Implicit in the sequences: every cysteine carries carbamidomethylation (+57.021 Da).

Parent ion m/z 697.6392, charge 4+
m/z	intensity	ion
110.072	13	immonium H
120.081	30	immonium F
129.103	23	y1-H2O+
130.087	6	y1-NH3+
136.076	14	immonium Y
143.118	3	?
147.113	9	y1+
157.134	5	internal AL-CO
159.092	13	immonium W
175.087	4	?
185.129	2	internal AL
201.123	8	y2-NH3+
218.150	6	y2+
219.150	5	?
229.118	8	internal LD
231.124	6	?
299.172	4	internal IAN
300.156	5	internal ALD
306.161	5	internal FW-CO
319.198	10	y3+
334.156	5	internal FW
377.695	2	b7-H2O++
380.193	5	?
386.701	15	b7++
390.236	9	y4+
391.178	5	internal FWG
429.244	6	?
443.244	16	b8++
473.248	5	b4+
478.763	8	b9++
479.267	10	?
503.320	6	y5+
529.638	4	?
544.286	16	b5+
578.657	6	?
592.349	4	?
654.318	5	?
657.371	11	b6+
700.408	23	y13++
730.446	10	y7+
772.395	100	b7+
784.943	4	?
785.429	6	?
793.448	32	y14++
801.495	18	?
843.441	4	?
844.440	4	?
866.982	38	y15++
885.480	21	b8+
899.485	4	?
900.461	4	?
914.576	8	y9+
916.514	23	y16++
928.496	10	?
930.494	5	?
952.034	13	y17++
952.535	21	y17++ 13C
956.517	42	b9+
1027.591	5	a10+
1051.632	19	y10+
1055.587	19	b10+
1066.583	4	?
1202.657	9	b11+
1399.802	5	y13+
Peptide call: SRQTALDIAVFWGYKHIANLLATAK
P(correct): 99%
Mods: none; Chemical formula: C129H203N35O34; Calculated monoisotopic mass: 2786.5232 Da; From protein: NAD-capped RNA hydrolase NUDT12 (NUDT12, Q9BQG2); Protein positions: 78-102; Measured neutral mass: 2786.528 Da

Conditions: The sample was sourced from Homo sapiens. Digestion enzyme: trypsin. Fragmentation type: HCD.